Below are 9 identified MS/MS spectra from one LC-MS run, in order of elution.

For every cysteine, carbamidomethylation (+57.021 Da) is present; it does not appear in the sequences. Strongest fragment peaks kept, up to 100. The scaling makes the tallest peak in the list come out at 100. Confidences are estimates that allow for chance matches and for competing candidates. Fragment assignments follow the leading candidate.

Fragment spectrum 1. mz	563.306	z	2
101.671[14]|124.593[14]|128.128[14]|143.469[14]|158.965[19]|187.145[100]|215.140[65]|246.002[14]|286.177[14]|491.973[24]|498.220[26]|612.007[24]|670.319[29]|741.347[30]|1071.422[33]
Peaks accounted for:
ion	m/z
a2	187.145
b2	215.140
y7	670.319
b3	286.177
Likeliest peptide: TLAVAGHGQSGK - very likely, 90%
Molecular formula: C47H80N16O16
Share of listed intensity explained: 48%
Source protein: Elongation factor G (TPE_1984, S6A120)
Neutral mass: 1124.597 Da

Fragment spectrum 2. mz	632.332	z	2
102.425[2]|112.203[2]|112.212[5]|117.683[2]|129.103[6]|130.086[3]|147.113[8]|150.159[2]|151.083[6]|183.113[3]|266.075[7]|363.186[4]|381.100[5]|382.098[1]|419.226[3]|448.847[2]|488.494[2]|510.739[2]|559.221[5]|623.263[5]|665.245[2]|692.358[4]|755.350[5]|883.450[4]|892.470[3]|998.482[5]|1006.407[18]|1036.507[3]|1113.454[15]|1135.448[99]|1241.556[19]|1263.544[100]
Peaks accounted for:
ion	m/z
y1	147.113
y1-H2O	129.103
y7	692.358
y9	892.470
y4	419.226
y1-NH3	130.086
Likeliest peptide: INGSSLSSVGSQK - very likely, 90%
Molecular formula: C51H90N16O21
Share of listed intensity explained: 8%
Source protein: Surface antigen (TPE_0726, S5ZKX9)
Neutral mass: 1262.649 Da

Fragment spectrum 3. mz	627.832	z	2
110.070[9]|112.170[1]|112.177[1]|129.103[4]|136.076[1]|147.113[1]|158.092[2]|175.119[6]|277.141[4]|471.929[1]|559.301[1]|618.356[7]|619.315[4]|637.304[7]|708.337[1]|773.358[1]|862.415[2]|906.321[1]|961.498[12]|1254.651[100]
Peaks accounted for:
ion	m/z
precursor	1254.651
y9	961.498
imm H	110.070
b5	637.304
y6	618.356
y1	175.119
precursor-NH3++	619.315
b2-NH3	277.141
y1-NH3	158.092
y10++	559.301
b6	708.337
Likeliest peptide: HRVEDALSATR - near certain, 99%
Molecular formula: C51H87N19O18
Share of listed intensity explained: 92%
Source protein: Chaperonin GroEL (groEL, S5ZQ70)
Neutral mass: 1253.649 Da

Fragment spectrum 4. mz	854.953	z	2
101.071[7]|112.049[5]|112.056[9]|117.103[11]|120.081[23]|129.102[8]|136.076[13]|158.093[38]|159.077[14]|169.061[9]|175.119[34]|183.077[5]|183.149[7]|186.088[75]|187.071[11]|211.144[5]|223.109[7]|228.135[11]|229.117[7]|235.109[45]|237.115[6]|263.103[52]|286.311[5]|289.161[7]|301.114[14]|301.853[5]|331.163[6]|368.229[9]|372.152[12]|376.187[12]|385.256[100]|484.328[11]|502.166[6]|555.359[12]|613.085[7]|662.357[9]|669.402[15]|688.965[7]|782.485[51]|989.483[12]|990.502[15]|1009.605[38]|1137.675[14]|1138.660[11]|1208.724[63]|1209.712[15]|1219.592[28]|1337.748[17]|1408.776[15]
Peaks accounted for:
ion	m/z
y3	385.256
b2	186.088
y11	1208.724
y7	782.485
y9	1009.605
a2	158.093
y1	175.119
y12	1337.748
y6	669.402
y13	1408.776
b3	301.114
y10	1137.675
internal AD-CO	159.077
b4	372.152
y5	555.359
internal NI	228.135
internal AD	187.071
y4	484.328
y3-NH3	368.229
b2-NH3	169.061
internal PL-CO	183.149
imm Q	101.071
internal PL	211.144
Likeliest peptide: NADAEAQNILNAVPLR - near certain, 99%
Molecular formula: C72H121N23O25
Share of listed intensity explained: 63%
Source protein: V-type ATP synthase subunit E (TPE_1792, S6A4A4)
Neutral mass: 1707.891 Da

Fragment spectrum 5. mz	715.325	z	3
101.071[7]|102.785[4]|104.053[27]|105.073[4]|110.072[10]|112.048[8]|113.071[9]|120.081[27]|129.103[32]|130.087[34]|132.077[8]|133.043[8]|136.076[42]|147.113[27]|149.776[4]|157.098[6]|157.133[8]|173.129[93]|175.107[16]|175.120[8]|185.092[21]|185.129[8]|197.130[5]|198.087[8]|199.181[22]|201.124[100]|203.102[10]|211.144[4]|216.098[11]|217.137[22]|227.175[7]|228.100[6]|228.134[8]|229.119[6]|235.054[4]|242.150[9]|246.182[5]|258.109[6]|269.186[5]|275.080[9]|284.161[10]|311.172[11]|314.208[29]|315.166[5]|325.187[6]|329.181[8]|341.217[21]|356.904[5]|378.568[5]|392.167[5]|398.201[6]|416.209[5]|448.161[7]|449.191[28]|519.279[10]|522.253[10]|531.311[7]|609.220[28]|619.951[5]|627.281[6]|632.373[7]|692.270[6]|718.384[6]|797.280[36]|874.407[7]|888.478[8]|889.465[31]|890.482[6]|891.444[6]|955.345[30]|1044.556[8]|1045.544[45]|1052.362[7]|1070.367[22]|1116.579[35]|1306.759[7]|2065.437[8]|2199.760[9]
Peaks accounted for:
ion	m/z
y7	797.280
y9	955.345
y4	449.191
y5	609.220
imm M	104.053
y10	1070.367
b2-H2O	185.092
a2	175.107
internal GTG	216.098
internal LNT-H2O	311.172
b2	203.102
b3-H2O	284.161
internal CGG	275.080
imm C(cam)	133.043
internal GTG-H2O	198.087
internal LNT	329.181
y1	175.120
y10-H2O	1052.362
y3	392.167
internal SLN	315.166
internal SLNT	416.209
Likeliest peptide: TTVSLNTIMIDGTGMCGGCR - very likely, 90%
Molecular formula: C84H146N26O31S4
Share of listed intensity explained: 27%
Neutral mass: 2142.953 Da

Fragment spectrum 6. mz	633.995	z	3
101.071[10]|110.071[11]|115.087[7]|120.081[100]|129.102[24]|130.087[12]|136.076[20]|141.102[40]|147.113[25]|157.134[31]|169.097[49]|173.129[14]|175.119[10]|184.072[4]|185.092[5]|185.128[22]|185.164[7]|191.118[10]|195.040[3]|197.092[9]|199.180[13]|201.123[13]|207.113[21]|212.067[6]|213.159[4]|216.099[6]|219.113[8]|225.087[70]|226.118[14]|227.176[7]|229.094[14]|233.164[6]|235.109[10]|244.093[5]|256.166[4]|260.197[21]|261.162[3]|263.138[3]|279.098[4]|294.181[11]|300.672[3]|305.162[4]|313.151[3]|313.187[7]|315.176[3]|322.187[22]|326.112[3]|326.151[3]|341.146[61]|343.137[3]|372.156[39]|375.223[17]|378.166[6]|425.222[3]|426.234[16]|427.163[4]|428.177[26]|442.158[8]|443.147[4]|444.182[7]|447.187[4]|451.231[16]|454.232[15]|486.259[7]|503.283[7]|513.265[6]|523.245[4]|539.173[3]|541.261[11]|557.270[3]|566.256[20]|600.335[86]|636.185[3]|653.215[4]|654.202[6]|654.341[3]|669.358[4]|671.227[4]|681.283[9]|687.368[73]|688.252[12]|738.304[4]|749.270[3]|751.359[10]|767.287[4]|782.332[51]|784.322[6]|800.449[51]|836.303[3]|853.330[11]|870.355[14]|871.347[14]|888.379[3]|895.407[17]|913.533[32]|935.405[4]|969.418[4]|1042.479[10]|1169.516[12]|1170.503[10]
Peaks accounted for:
ion	m/z
y5	600.335
y6	687.368
internal PQD	341.146
y7	800.449
y8	913.533
internal SPQD	428.177
y1	147.113
y1-H2O	129.102
y2	260.197
y3	375.223
internal LSPQ	426.234
internal PQDL	454.232
b2	229.094
b8-NH3	871.347
b8-H2O	870.355
b6	688.252
y1-NH3	130.087
imm Q	101.071
b4	444.182
y4-NH3	486.259
y4	503.283
b2-NH3	212.067
y6-H2O	669.358
b9-H2O	969.418
b6-NH3	671.227
b4-NH3	427.163
b8	888.379
y5++	300.672
b3	343.137
b3-NH3	326.112
internal SPQ	313.151
Likeliest peptide: NNNTEDLSVILSPQDLK - near certain, 99%
Molecular formula: C80H134N22O31
Share of listed intensity explained: 40%
Source protein: V-type ATP synthase subunit E (atpE, S6A019)
Neutral mass: 1898.963 Da

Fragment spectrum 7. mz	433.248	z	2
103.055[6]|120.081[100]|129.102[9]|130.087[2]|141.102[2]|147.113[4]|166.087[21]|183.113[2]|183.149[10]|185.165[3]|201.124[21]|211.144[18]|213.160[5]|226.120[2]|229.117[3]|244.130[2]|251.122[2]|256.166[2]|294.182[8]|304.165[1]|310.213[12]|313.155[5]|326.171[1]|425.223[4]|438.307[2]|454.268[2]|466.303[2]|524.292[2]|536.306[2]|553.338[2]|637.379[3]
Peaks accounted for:
ion	m/z
imm F	120.081
a2	201.124
y1-H2O	129.102
y2	294.182
internal LV	213.160
y1	147.113
y3	425.223
internal LV-CO	185.165
b2	229.117
y5	637.379
y4	524.292
y1-NH3	130.087
Likeliest peptide: DLLVMFK - near certain, 99%
Molecular formula: C41H68N8O10S
Share of listed intensity explained: 64%
Source protein: Fructose-bisphosphate aldolase class 1 (fda, S5ZL84)
Neutral mass: 864.481 Da

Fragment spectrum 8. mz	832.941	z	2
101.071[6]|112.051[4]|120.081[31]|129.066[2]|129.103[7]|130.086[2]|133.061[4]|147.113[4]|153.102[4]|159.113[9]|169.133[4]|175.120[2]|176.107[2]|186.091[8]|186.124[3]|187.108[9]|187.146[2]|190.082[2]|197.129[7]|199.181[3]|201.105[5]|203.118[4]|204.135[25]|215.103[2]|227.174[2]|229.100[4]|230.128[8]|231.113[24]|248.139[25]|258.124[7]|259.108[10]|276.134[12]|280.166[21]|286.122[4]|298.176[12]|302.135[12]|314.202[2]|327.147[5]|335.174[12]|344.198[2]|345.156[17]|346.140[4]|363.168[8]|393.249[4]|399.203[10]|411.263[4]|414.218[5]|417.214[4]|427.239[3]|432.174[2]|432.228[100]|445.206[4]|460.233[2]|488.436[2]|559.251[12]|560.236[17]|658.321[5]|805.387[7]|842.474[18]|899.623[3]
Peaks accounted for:
ion	m/z
y4	432.228
imm F	120.081
y2	204.135
a2	248.139
internal PVT-H2O	280.166
y8	842.474
b5-NH3	560.236
b3-H2O	345.156
b5-H2O	559.251
b2	276.134
internal SVD	302.135
internal PVT	298.176
y3	335.174
b2-NH3	259.108
y2-NH3	187.108
b3	363.168
b2-H2O	258.124
y1-H2O	129.103
internal PV	197.129
b7-H2O	805.387
a1	101.071
b6-H2O	658.321
y4-H2O	414.218
internal PM-CO	201.105
internal PM	229.100
internal PV-CO	169.133
b3-NH3	346.140
b4-NH3	445.206
internal PMG	286.122
y1	147.113
internal PVTI	411.263
y2-H2O	186.124
internal VD	215.103
internal VFP	344.198
y1-NH3	130.086
Likeliest peptide: QFSVDVFPVTIPMGK - near certain, 99%
Molecular formula: C78H121N17O21S
Share of listed intensity explained: 78%
Source protein: Elongation factor G (TPE_1984, S6A120)
Neutral mass: 1663.867 Da

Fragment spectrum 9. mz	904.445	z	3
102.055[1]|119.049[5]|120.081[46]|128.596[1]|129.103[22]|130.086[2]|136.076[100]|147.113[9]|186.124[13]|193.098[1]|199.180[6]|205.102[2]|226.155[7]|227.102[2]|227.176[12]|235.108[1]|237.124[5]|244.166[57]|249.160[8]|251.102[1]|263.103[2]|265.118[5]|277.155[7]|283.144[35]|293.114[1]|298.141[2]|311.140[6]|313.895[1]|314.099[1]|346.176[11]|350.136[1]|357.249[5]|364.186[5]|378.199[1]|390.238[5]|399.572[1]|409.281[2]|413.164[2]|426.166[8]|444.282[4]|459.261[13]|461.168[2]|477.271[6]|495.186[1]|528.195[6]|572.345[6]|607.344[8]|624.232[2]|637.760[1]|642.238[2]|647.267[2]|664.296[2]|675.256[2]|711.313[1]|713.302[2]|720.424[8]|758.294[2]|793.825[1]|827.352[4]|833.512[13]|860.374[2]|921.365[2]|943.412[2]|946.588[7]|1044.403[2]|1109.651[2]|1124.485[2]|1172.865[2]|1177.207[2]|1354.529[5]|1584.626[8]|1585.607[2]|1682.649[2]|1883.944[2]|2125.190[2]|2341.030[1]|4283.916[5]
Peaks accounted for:
ion	m/z
imm Y	136.076
y2	244.166
imm F	120.081
a2	283.144
y1-H2O	129.103
y7	833.512
internal GK	186.124
internal II	227.176
internal LYS-H2O	346.176
y1	147.113
b14-H2O	1584.626
y5	607.344
internal YI-CO	249.160
y6	720.424
b3	426.166
y2-H2O	226.155
internal YI	277.155
y8	946.588
b2	311.140
internal II-CO	199.180
internal PEADD	528.195
internal ILYS	477.271
internal TY-CO	237.124
internal TY	265.118
internal YII	390.238
y3	357.249
internal LYS	364.186
b12	1354.529
b7	827.352
y4	444.282
b14-NH3	1585.607
internal PEA	298.141
y9	1109.651
b5	642.238
internal FD	263.103
b10	1124.485
internal PEAD	413.164
internal PE	227.102
y1-NH3	130.086
b5-H2O	624.232
b4-H2O	495.186
internal FD-CO	235.108
imm E	102.055
internal FDS	350.136
internal TYI	378.199
internal YS	251.102
Likeliest peptide: YFDSEGKPEADDFTYIILYSIPK - near certain, 99%
Molecular formula: C128H183N25O40
Share of listed intensity explained: 86%
Source protein: Lipoprotein (TPE_2711, S6A292)
Neutral mass: 2710.313 Da

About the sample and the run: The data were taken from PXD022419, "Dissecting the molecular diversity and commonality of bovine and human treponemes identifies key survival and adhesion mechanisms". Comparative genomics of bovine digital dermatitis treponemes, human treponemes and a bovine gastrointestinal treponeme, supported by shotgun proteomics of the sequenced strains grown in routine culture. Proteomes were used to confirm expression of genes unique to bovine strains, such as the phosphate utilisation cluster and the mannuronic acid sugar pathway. Sample conditions: organism: Treponema pedis; material: cell pellet. The digestion used trypsin. Acquisition was done on Q Exactive.